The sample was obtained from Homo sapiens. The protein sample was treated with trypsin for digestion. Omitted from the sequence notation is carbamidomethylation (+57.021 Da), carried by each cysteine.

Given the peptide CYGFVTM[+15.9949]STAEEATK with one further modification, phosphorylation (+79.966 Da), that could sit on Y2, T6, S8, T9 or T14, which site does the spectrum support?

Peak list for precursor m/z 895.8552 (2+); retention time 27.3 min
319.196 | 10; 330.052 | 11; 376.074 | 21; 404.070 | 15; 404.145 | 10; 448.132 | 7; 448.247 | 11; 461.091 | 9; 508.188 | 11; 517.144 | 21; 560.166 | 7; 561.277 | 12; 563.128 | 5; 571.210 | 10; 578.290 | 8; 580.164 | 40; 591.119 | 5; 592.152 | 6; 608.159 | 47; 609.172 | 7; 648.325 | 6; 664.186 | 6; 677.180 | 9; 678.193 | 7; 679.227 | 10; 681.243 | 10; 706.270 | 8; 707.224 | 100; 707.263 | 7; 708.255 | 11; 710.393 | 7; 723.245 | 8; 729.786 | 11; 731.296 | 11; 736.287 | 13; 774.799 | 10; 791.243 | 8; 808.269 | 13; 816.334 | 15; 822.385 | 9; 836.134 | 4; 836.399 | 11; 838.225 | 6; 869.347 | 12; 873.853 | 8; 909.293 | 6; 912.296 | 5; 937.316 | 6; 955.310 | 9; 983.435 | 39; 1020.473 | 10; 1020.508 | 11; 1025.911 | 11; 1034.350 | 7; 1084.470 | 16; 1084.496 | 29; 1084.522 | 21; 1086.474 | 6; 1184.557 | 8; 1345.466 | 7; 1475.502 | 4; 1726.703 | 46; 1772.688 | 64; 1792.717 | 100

b4 at 608.159, b5 at 707.224 and y10 at 1084.470: consistent with Y2, not with T6. There is a fit between b4 at 608.159, b5 at 707.224 and y9 at 983.435 and Y2, and none between b4 at 608.159, b5 at 707.224 and y9 at 983.435 and S8. Localization to Y2 is in line with b4 at 608.159, b5 at 707.224 and y9 at 983.435; localization to T9 is not. Position of the modification: Y2. Written out: CY[+79.9663]GFVTM[+15.9949]STAEEATK.

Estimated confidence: confident
Labelled peaks: y3 = 319.196; a2 = 376.074; b2 = 404.070; y4 = 448.247; b3 = 461.091; a4 = 580.164; b4 = 608.159; y6 = 648.325; a5 = 679.227; b5 = 707.224; b6 = 808.269; y8 = 836.399; b7-H2O = 937.316; b7 = 955.310; y9 = 983.435; y10 = 1084.470